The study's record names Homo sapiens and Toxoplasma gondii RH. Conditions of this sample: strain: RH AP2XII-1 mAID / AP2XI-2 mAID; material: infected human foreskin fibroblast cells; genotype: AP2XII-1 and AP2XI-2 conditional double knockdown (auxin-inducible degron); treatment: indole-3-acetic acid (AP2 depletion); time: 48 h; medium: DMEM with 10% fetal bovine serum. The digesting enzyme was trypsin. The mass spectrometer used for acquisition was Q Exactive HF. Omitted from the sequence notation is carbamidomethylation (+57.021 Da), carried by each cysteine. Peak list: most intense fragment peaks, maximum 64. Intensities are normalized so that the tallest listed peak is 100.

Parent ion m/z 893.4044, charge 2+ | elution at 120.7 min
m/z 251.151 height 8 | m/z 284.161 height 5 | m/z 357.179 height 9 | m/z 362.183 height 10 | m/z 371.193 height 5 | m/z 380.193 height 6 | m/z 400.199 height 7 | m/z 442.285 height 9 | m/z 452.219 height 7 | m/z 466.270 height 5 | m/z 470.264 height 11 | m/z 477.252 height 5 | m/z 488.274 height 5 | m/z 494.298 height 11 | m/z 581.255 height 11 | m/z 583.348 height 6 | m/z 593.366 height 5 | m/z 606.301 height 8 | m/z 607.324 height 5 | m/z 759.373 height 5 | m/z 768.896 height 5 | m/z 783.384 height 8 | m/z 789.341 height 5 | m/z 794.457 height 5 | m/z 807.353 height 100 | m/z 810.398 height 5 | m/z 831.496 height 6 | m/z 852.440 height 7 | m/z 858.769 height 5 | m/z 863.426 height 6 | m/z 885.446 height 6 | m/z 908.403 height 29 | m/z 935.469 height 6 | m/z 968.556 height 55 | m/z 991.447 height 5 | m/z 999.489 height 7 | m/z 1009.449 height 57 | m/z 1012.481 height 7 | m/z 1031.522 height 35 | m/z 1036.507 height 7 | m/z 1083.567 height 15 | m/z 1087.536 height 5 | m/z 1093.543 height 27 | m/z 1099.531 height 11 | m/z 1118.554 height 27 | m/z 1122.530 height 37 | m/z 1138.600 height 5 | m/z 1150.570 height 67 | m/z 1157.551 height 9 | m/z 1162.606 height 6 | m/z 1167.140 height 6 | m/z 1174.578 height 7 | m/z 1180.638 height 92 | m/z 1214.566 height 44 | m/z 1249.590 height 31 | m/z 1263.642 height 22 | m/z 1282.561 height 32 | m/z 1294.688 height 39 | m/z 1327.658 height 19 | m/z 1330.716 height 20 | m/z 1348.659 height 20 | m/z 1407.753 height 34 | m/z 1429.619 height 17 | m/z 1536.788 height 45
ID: VEQFCITTPEESW(+31.99)K
Estimated probability: 0.85
Close rivals: none
Formula: C78H116N18O28S
Calculated monoisotopic mass: 1784.7927 Da
Precursor mass error: +0.9 ppm
Bonds covered: 8 of 13
Protein's organism: Toxoplasma gondii
Precursor neutral mass: 1784.794 Da
Order taken from the database: V1-Q3, P9-E10, S12-K14
Ion assignments: 357.179 -> b3, 452.219 -> y3, 581.255 -> y4, 789.341 -> y6-H2O, 807.353 -> y6, 908.403 -> y7, 991.447 -> y8-H2O, 1009.449 -> y8, 1122.530 -> y9, 1282.561 -> y10, 1429.619 -> y11